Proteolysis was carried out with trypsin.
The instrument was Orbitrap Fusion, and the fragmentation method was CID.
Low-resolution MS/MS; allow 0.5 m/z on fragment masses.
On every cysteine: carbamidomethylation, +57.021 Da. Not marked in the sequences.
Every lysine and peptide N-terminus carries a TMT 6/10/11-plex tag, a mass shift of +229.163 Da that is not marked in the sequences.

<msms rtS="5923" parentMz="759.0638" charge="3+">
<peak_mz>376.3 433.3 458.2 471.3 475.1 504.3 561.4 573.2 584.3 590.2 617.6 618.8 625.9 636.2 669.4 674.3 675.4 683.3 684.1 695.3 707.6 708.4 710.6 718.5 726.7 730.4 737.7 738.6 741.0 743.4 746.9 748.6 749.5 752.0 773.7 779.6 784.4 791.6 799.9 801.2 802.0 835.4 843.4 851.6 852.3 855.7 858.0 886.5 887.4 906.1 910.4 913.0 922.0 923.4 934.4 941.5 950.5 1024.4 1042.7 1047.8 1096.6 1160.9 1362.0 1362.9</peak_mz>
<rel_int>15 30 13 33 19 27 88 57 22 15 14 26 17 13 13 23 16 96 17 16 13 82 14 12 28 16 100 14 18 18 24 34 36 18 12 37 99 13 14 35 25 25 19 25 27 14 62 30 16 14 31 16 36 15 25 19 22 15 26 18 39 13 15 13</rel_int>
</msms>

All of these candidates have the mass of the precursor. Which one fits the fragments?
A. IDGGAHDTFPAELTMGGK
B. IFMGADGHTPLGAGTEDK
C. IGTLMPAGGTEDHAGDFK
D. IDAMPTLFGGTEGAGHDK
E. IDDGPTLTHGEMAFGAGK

E (IDDGPTLTHGEMAFGAGK).

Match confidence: 0.99
Assignments: 784.4 = b13++, 683.3 = b11++, 561.4 = y4, 708.4 = y5, 858.0 = b14++, 573.2 = b3, 1096.6 = y9, 779.6 = y6, 922.0 = b16++, 748.6 = b12++, 471.3 = b7++, 910.4 = y7, 433.3 = y2, 886.5 = b15++, 852.3 = y15++, 504.3 = y3, 618.8 = b10++, 1042.7 = b8, 950.5 = b17++, 941.5 = b7, 913.0 = b16-H2O++, 590.2 = b9++, 376.3 = y1, 617.6 = y10++, 458.2 = b2